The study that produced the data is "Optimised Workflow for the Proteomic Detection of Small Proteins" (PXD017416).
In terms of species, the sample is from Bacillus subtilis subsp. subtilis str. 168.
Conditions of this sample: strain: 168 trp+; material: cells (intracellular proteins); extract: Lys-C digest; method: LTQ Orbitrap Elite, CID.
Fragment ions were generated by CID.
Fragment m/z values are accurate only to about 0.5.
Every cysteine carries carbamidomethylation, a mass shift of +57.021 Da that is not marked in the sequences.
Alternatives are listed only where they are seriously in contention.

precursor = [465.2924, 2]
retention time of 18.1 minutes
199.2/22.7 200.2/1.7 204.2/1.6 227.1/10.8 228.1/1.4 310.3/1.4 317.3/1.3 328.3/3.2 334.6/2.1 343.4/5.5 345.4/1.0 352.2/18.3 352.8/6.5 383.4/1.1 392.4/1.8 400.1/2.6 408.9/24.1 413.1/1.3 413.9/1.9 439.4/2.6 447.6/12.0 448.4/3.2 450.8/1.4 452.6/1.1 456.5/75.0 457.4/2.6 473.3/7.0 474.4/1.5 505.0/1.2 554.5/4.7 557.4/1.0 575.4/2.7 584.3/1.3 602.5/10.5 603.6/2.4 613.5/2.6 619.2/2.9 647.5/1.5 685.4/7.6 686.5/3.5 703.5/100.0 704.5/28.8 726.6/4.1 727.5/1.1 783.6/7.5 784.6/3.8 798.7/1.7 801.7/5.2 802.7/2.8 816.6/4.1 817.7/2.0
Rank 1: LLTERLGK
Confidence in the match: 99%
Competing matches: none
Modified residues: none | Molecular formula: C41H76N12O12 | Calculated mass: 928.5706 Da | Mass error: -0.3 ppm | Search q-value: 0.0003 | Protein: Enolase (eno, P37869) | Protein positions: 300-307 | Taxon: Bacillus subtilis | Neutral mass: 928.570 Da | Order not fixed by the main ion series: none
Assigned peaks:
199.2/22.7 [a2] 200.2/1.7 [?] 204.2/1.6 [?] 227.1/10.8 [b2] 228.1/1.4 [?] 310.3/1.4 [?] 317.3/1.3 [y3] 328.3/3.2 [b3] 334.6/2.1 [?] 343.4/5.5 [?] 345.4/1.0 [?] 352.2/18.3 [y6^2] 352.8/6.5 [?] 383.4/1.1 [?] 392.4/1.8 [?] 400.1/2.6 [?] 408.9/24.1 [y7^2] 413.1/1.3 [?] 413.9/1.9 [?] 439.4/2.6 [b4-18] 447.6/12.0 [?] 448.4/3.2 [?] 450.8/1.4 [?] 452.6/1.1 [?] 456.5/75.0 [precursor-18^2] 457.4/2.6 [?] 473.3/7.0 [y4] 474.4/1.5 [y4 isotope] 505.0/1.2 [?] 554.5/4.7 [?] 557.4/1.0 [?] 575.4/2.7 [?] 584.3/1.3 [?] 602.5/10.5 [y5] 603.6/2.4 [y5 isotope] 613.5/2.6 [b5] 619.2/2.9 [?] 647.5/1.5 [?] 685.4/7.6 [y6-18] 686.5/3.5 [?] 703.5/100.0 [y6] 704.5/28.8 [y6 isotope] 726.6/4.1 [b6] 727.5/1.1 [b6 isotope] 783.6/7.5 [b7] 784.6/3.8 [b7 isotope] 798.7/1.7 [?] 801.7/5.2 [?] 802.7/2.8 [?] 816.6/4.1 [y7] 817.7/2.0 [y7 isotope]